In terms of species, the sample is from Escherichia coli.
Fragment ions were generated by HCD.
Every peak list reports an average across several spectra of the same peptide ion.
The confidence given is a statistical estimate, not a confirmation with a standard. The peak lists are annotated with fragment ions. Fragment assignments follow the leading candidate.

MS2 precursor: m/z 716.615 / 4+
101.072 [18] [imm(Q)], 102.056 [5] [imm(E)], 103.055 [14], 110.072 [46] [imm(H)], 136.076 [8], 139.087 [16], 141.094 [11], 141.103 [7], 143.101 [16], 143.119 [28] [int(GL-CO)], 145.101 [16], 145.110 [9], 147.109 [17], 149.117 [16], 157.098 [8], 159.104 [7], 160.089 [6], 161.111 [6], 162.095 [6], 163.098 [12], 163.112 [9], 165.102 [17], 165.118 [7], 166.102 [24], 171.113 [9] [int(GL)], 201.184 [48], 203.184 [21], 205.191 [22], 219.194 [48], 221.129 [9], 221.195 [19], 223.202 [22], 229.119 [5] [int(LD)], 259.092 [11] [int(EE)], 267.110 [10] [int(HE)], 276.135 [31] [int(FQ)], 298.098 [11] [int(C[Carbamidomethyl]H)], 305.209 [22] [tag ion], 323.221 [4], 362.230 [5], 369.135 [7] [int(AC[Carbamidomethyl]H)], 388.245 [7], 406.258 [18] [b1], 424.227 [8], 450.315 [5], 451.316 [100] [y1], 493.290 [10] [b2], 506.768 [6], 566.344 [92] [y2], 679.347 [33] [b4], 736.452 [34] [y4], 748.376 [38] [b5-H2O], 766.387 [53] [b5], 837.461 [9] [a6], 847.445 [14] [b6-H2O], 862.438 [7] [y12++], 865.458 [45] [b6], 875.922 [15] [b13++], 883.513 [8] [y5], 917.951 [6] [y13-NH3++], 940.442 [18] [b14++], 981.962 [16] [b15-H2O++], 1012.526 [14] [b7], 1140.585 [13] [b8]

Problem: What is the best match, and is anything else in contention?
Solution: [iTRAQ8plex]-TSADSVFQIAC[Carbamidomethyl]HEETFGLDK[iTRAQ8plex] (prob. 99%)

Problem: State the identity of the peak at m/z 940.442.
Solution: Identity of m/z 940.442: b14++ - the first 14 residues (TSADSVFQIACHEE), charge 2+.

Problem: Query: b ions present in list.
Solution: b1, b2, b4, b5, b6, b7, b8, b13 and b14.

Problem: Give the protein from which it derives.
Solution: Phosphopentomutase (deoB, P0A6K6), residues 170 to 189.